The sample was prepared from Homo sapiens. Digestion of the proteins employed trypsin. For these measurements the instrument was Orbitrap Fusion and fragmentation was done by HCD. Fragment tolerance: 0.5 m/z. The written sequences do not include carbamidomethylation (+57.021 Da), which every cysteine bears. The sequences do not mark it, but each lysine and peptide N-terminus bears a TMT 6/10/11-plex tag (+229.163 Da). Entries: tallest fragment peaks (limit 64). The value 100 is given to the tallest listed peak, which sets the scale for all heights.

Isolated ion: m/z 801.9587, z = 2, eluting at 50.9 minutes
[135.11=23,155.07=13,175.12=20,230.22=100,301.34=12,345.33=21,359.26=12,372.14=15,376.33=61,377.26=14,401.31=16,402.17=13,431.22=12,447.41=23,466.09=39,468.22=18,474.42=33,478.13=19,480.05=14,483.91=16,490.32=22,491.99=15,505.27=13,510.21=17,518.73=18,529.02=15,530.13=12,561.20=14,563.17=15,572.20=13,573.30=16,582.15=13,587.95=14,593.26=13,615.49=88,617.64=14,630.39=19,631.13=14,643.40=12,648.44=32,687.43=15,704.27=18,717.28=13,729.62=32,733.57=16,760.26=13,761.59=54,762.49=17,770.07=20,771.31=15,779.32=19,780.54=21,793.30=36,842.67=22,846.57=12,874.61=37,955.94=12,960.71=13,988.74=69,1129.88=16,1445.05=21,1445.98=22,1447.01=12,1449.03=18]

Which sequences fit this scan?
EDSSLLNPAAK 99%

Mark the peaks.
b1 359.26
y1 376.33
y1 isotope 377.26
y2 447.41
b2 474.42
y4 615.49
b4-H2O 630.39
b4 648.44
y5 729.62
b5 761.59
b5 isotope 762.49
precursor-H2O++ 793.30
y6 842.67
a6 846.57
b6 874.61
b7 988.74
y9 1129.88